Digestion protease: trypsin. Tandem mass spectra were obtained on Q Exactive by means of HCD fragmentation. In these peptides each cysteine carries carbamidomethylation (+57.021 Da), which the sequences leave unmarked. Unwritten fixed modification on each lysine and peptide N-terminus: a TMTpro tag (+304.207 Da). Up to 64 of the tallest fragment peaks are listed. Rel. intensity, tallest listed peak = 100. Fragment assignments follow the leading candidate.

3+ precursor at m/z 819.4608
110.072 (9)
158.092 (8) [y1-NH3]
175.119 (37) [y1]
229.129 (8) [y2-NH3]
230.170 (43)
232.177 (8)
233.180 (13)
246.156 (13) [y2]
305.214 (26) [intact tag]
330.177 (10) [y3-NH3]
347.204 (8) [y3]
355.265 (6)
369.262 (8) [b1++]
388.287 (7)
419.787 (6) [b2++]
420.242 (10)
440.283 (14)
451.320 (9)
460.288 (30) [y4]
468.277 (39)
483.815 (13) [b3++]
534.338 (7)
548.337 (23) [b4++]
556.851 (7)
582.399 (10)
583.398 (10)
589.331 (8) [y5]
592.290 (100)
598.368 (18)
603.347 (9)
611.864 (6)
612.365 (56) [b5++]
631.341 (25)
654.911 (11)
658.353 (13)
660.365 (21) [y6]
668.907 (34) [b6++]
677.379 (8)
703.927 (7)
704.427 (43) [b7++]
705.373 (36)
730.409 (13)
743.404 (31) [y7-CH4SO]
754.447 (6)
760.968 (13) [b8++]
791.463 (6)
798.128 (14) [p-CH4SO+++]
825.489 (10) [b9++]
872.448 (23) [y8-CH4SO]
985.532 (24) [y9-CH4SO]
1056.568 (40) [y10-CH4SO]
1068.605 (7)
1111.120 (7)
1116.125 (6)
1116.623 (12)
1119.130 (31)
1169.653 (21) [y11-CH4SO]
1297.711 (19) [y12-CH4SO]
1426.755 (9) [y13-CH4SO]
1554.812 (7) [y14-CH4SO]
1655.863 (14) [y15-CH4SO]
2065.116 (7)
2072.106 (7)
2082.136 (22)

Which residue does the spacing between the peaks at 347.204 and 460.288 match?
Gap of 113.084 observed, consistent with residue mass 113.084 for leucine or isoleucine (L/I).

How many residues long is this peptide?
It has 16 residues.

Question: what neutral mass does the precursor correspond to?
2455.361 Da [(m/z − 1.00728) × 3].

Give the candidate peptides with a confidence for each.
KTQEQLALEM[+15.9949]AELTAR [very high]

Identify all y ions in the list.
y1, y2, y3, y4, y5 and y6.

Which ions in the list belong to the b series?
b1, b2, b3, b4, b5, b6, b7, b8 and b9.